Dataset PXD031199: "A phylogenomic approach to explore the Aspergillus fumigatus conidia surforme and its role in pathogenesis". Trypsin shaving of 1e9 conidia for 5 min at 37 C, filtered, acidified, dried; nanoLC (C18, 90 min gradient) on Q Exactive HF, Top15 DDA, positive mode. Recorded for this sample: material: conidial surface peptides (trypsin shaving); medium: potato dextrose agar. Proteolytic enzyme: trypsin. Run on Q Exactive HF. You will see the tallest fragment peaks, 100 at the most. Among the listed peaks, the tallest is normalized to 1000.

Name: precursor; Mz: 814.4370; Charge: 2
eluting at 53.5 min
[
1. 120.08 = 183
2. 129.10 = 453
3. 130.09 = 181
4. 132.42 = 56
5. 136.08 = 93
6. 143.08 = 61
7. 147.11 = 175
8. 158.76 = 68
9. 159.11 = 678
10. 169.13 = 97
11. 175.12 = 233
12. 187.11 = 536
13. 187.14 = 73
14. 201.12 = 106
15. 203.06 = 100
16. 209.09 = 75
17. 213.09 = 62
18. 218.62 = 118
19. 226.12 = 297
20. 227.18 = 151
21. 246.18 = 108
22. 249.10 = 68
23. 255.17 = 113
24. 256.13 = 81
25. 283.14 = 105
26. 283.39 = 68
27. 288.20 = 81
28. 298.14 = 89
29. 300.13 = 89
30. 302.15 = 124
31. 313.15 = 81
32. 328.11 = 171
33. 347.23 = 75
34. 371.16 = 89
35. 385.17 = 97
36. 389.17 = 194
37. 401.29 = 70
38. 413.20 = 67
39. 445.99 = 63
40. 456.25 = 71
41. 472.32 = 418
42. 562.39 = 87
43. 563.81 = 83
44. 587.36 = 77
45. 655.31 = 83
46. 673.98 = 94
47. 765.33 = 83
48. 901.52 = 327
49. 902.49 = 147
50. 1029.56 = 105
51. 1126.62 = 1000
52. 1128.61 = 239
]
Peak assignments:
| m/z | ion |
|---|---|
| 159.11 | a2 |
| 175.12 | y1 |
| 187.11 | b2 |
| 203.06 | internal SD |
| 226.12 | internal PQ |
| 227.18 | internal II |
| 256.13 | b3-H2O |
| 288.20 | y2 |
| 313.15 | internal PQS |
| 371.16 | b4-H2O |
| 389.17 | b4 |
| 401.29 | y3 |
| 413.20 | internal SDLP |
| 472.32 | y4 |
| 563.81 | y10++ |
| 901.52 | y8 |
| 1029.56 | y9 |
| 1126.62 | y10 |
Interpretation: SVSDLPQSQVDAIIR
Match confidence: very high
PTMs: none; Molecular formula: C69H118N20O25; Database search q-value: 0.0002